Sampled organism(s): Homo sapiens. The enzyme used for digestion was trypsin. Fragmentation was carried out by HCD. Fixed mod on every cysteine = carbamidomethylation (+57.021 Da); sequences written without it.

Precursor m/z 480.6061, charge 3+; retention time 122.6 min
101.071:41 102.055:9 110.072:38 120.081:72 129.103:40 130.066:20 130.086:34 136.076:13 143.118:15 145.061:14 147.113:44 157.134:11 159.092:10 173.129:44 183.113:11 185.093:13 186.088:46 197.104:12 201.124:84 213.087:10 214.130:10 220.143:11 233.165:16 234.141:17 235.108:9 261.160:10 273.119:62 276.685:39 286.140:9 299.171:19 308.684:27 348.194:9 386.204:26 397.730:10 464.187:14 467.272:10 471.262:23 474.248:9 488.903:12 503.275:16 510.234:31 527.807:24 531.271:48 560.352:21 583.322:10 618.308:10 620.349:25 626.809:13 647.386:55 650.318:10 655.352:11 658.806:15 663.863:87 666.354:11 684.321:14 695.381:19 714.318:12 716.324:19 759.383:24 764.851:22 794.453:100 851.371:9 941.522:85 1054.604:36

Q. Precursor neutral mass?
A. Evaluating 3 × (m/z − 1.00728) gives 1438.796 Da.

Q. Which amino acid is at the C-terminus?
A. Lysine (K)

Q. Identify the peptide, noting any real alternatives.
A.
- ISGQLFFSGRSLK: 99%

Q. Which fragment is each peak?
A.
mz,ion
794.45,y7
663.86,y12++
941.52,y8
201.12,b2
120.08,imm F
273.12,SGQ internal
647.39,y6
186.09,GQ internal
147.11,y1
173.13,a2
101.07,imm Q
129.10,y1-H2O
1054.60,y9
130.09,y1-NH3
386.20,b4
620.35,y11++
527.81,y9++
471.26,y8++
560.35,y5
299.17,GQL internal
233.17,LF-CO internal
145.06,SG internal
183.11,b2-H2O
655.35,y12-NH3++
214.13,GR internal
583.32,y10-NH3++
261.16,LF internal
397.73,y7++
235.11,FS internal

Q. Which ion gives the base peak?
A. Identity of m/z 794.453: y7 - the last 7 residues (FSGRSLK), charge 1+.